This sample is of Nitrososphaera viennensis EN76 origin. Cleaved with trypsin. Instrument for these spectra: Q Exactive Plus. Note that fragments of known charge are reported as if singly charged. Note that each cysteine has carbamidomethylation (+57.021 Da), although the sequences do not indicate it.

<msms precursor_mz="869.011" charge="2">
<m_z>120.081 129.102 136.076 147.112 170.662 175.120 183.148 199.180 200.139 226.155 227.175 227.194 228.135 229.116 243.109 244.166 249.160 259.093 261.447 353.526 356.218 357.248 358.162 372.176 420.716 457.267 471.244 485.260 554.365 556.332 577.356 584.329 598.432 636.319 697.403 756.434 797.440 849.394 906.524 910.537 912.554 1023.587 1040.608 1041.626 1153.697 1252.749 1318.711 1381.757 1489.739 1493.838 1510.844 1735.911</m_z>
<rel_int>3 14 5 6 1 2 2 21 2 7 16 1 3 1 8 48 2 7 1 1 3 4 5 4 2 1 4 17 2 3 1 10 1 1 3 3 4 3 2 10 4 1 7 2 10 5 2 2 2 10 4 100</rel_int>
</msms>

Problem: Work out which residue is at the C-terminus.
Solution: Lysine, K.

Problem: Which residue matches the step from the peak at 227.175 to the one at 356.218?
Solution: Observed 129.043, residue mass 129.043, matched to glutamate (E).

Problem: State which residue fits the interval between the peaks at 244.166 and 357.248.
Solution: The gap is 113.082, which matches leucine or isoleucine (L/I), residue mass 113.084.

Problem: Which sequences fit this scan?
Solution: LIEEVIQDAQLKIPK (99%)

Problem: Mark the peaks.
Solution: 147.112 is y1; 244.166 is y2; 357.248 is y3; 598.432 is y5; 912.554 is y8; 1040.608 is y9; 1153.697 is y10; 577.356 is y10 2+; 1252.749 is y11; 1510.844 is y13; 227.175 is b2; 356.218 is b3; 485.260 is b4; 584.329 is b5; 697.403 is b6; 1493.838 is b13; 129.102 is y1-H2O; 226.155 is y2-H2O; 1023.587 is y9-NH3; 199.180 is a2; 457.267 is a4; 556.332 is a5; 229.116 is internal-EV; 259.093 is internal-EE; 358.162 is internal-EEV; 372.176 is internal-IEE; 471.244 is internal-IEEV